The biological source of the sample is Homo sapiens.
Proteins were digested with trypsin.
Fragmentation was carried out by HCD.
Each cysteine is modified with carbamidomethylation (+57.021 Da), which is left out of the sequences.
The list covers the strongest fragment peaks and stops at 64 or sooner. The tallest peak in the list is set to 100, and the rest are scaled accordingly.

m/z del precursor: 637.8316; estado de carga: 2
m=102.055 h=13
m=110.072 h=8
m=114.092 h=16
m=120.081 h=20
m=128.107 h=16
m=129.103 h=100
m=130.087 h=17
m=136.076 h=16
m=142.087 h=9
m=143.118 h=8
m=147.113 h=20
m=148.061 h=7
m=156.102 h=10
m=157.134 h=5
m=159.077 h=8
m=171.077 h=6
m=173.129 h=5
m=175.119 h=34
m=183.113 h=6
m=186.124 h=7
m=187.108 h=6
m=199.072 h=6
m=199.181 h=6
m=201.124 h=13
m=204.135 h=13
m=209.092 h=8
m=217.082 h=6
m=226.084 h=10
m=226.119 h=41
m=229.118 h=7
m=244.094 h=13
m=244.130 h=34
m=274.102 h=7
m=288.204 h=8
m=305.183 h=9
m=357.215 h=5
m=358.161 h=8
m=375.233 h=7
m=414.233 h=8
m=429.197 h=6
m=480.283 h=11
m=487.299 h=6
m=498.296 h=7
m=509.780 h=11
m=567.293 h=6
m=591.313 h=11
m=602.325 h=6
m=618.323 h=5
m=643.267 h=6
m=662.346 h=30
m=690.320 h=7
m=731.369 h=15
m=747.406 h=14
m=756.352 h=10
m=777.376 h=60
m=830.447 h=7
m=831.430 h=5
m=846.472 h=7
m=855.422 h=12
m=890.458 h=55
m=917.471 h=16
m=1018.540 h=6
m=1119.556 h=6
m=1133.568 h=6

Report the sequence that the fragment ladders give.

The 2+ precursor at m/z 637.8316 corresponds to a neutral mass of 1273.649 Da.

y fragments, read from the C-terminus, starting with one water and one proton (19.018):
y1 175.119: +156.101 = R
y2 288.204: +113.085 = L/I
y3 375.233: +87.029 = S
y5 591.313: +216.080 = possibly D + T, or E + S
y6 662.346: +71.033 = A
y7 777.376: +115.030 = D
y8 890.458: +113.082 = L/I
y9 1018.540: +128.082 = K
y10 1133.568: +115.028 = D
Subtracting the last y ion from MH+: 141.09 = V with the terminal +42.01

b ions read from the N-terminal end; the starting point is a proton (1.007):
b1 142.087: +141.080 = V with the terminal +42.01
b 498.296: +356.209 = a gap of unknown composition

From these steps alone: (+42.01)-VDKLDA(216.080 Da)SLR. Each L may be isoleucine.

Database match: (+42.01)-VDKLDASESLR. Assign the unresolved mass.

SE weighs 216.075, for the gap of 216.080.
Whole peptide: calculated 1273.651 Da, measured 1273.649.

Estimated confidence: 99%
Fragment annotation: 102.055 [imm(E)], 114.092 [a1], 142.087 [b1], 175.119 [y1], 229.118 [a2], 274.102 [internal DAS], 288.204 [y2], 357.215 [a3], 375.233 [y3], 480.283 [b4-H2O], 498.296 [b4], 509.780 [y9(2+)], 567.293 [y10(2+)], 591.313 [y5], 662.346 [y6], 777.376 [y7], 890.458 [y8], 1018.540 [y9], 1133.568 [y10]